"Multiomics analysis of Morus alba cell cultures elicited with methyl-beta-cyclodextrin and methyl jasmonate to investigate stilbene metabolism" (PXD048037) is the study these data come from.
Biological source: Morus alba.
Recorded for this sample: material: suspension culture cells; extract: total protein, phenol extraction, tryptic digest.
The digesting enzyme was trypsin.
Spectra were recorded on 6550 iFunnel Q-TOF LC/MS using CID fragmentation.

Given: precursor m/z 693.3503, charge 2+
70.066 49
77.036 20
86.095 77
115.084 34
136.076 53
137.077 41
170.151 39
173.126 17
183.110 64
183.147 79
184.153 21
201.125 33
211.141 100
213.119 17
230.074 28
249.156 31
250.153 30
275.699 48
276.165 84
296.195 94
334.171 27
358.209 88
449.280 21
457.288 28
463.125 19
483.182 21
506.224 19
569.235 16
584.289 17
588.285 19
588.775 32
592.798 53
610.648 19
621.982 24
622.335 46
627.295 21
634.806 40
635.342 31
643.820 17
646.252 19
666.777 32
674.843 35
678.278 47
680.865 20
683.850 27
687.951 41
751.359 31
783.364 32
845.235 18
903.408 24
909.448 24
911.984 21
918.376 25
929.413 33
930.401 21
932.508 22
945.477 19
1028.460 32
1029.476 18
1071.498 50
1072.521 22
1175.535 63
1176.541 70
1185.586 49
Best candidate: PIFVGNFGYDTR
How sure: very weak
Annotated peaks: 70.066 is P immonium, 86.095 is L/I immonium, 136.076 is Y immonium, 183.147 is a(2), 211.141 is b(2), 276.165 is y(2), 358.209 is b(3), 457.288 is b(4), 483.182 is FGYD internal, 506.224 is y(9)-NH3^2, 588.285 is y(10)^2, 929.413 is y(8), 1028.460 is y(9), 1175.535 is y(10), 1176.541 is y(10) 13C